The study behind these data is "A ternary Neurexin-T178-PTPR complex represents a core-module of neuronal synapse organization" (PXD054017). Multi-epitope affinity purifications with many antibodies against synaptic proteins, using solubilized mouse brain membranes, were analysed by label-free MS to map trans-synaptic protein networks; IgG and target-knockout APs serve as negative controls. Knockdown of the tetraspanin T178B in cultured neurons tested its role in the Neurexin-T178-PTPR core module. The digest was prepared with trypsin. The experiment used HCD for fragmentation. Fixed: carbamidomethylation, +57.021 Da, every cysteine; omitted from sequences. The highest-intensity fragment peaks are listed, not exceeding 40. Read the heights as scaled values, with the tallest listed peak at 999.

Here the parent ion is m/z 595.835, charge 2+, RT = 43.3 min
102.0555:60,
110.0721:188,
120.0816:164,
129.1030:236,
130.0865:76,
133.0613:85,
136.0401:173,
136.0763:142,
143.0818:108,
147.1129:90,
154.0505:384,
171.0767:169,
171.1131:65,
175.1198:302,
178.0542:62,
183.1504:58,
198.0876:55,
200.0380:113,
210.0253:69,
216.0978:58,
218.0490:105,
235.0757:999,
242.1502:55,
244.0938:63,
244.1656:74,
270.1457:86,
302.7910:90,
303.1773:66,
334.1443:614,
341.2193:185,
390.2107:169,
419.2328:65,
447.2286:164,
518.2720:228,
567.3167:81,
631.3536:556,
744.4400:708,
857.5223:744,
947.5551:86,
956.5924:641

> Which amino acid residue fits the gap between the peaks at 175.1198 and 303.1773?
The spacing comes out at 128.0575. That corresponds to glutamine (Q), residue mass 128.0586.

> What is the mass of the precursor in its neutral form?
1189.655 Da, where the mass equals 2 times (m/z − 1.00728).

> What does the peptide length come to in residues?
It contains 10 residues.

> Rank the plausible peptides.
SM(+15.99)VLLLQSQR, very high

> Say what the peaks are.
b2 at 235.0757 | y7 at 857.5223 | y6 at 744.4400 | y8 at 956.5924 | b3 at 334.1443 | y5 at 631.3536 | y1 at 175.1198 | y4 at 518.2720 | b2-CH4SO at 171.0767 | y3 at 390.2107 | b4 at 447.2286 | b3-CH4SO at 270.1457 | y2 at 303.1773 | a4 at 419.2328 | int(QS) at 216.0978 | int(LQ) at 242.1502 | int(QS-H2O) at 198.0876